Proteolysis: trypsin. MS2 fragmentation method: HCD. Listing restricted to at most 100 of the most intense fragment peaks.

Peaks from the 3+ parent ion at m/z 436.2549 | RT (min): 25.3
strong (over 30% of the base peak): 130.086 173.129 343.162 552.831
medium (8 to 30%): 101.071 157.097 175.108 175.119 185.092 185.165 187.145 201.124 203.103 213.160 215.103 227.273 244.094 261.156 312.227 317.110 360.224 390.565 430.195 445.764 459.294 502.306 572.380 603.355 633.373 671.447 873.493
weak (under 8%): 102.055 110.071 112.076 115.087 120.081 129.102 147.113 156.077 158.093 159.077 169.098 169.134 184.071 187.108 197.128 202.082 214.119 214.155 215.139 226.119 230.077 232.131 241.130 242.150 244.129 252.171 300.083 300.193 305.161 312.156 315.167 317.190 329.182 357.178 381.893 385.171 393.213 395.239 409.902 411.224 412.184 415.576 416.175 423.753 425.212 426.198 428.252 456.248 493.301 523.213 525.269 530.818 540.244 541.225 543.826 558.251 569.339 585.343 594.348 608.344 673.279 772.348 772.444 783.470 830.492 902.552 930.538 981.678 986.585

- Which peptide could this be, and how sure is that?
  TTTITRPTLFR
Match confidence: 99%

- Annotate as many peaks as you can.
  175.119 is y1+; 633.373 is y5+; 317.190 is y5++; 395.239 is y6++; 445.764 is y7++; 502.306 is y8++; 552.831 is y9++; 603.355 is y10++; 203.103 is b2+; 158.093 is y1-NH3+; 305.161 is y2-NH3+; 772.444 is y6-NH3+; 873.493 is y7-NH3+; 986.585 is y8-NH3+; 493.301 is y8-H2O++; 543.826 is y9-H2O++; 594.348 is y10-H2O++; 185.092 is b2-H2O+; 329.182 is b6-NH3++; 175.108 is a2+; 120.081 is F immonium

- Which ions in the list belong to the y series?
  y1, y5, y6, y7, y8, y9 and y10.